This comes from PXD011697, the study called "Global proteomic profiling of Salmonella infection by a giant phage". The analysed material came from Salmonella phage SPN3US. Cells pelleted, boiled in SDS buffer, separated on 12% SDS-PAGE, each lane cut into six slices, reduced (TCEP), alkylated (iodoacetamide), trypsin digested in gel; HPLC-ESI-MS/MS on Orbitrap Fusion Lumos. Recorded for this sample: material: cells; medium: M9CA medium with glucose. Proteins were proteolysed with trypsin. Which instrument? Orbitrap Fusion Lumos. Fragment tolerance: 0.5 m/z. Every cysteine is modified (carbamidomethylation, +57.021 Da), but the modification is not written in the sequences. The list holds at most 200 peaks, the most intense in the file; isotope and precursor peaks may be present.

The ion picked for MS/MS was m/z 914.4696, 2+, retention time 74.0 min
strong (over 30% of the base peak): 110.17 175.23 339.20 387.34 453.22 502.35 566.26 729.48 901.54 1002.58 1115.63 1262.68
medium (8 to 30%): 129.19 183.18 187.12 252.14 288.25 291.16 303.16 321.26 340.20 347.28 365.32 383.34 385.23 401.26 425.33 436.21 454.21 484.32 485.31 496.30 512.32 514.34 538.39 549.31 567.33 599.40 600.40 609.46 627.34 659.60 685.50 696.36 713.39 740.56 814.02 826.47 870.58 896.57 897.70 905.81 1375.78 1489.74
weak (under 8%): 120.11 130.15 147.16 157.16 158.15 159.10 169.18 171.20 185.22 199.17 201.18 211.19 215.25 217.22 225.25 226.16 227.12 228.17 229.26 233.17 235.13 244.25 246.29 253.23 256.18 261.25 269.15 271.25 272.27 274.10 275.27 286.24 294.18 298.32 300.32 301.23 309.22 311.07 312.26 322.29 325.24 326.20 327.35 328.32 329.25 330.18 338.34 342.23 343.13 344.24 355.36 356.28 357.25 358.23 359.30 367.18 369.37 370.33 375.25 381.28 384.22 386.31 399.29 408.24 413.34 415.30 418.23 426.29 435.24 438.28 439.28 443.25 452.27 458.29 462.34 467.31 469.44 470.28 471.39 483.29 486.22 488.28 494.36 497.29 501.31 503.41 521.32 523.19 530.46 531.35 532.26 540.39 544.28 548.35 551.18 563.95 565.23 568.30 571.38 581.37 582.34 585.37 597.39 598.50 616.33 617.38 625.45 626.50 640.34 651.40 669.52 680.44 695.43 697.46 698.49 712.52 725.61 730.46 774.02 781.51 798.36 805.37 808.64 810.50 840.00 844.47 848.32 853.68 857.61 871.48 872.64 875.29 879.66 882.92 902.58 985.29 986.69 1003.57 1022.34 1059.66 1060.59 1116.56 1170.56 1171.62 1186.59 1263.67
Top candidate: NSHNLFLTGDNLDVLR
How sure: 99%
Modified residues: none
Elemental formula: C79H126N24O26
Error: -1.6 ppm
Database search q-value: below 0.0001
Precursor neutral mass: 1826.925 Da
Order not fixed by the main ion series: N1-S2, N11-L12
Fragment matches:
y4: 502.35
y1: 175.23
y9: 1002.58
b4: 453.22
y10: 1115.63
y11: 1262.68
b5: 566.26
y3: 387.34
immonium H: 110.17
y8: 901.54
b3: 339.20
y6: 729.48
prec-H2O^2+: 905.81
y14^2+: 814.02
b6: 713.39
b3-H2O: 321.26
b5 isotope: 567.33
b4-NH3: 436.21
a5: 538.39
y4-H2O: 484.32
b5-NH3: 549.31
y12: 1375.78
b7: 826.47
b6-NH3: 696.36
y2: 288.25
b4 isotope: 454.21
y13: 1489.74
a4: 425.33
y2-NH3: 271.25
y6 isotope: 730.46
y7: 844.47
y9 isotope: 1003.57
b6-H2O: 695.43
y10 isotope: 1116.56
y5-H2O: 597.39
y4 isotope: 503.41
y8 isotope: 902.58
y11 isotope: 1263.67
b5-H2O: 548.35
b6-NH3 isotope: 697.46
b4-H2O: 435.24
y1-H2O: 157.16
immonium F: 120.11